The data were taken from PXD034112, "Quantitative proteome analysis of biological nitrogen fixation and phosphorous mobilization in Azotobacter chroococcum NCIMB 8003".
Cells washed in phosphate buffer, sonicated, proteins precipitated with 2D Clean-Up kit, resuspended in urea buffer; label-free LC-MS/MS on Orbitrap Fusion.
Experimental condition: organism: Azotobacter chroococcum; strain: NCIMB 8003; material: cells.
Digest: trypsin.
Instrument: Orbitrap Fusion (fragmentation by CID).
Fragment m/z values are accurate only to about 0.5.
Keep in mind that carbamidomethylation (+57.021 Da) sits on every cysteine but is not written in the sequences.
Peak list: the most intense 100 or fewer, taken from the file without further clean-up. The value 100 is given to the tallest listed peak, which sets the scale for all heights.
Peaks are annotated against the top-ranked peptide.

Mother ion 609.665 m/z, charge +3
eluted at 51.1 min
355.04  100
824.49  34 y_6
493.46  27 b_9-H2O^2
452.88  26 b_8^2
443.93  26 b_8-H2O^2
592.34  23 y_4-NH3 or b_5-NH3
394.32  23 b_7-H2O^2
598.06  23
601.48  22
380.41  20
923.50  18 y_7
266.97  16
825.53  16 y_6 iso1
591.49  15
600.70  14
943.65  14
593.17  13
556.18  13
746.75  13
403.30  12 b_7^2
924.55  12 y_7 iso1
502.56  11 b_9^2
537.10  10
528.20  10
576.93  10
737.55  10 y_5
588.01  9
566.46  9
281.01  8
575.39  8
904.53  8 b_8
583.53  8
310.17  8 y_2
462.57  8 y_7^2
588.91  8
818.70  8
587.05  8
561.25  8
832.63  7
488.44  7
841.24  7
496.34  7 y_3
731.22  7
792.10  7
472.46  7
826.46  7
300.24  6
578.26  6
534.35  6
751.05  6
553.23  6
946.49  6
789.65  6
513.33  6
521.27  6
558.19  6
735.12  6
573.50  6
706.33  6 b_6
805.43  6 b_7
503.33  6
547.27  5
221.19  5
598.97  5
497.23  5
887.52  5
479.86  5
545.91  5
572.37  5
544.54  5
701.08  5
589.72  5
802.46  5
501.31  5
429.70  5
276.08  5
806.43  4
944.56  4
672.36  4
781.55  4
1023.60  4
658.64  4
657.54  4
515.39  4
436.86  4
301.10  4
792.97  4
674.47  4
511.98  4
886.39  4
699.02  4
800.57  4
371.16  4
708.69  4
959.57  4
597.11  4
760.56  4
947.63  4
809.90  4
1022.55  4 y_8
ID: EDHRAPVVVSQLWYK, near certain
Mods: none
Theoretical neutral mass: 1825.9475 Da
Measured neutral mass: 1825.973 Da
Residues whose order the peaks leave open: E1-P6, Q11-L12, Y14-K15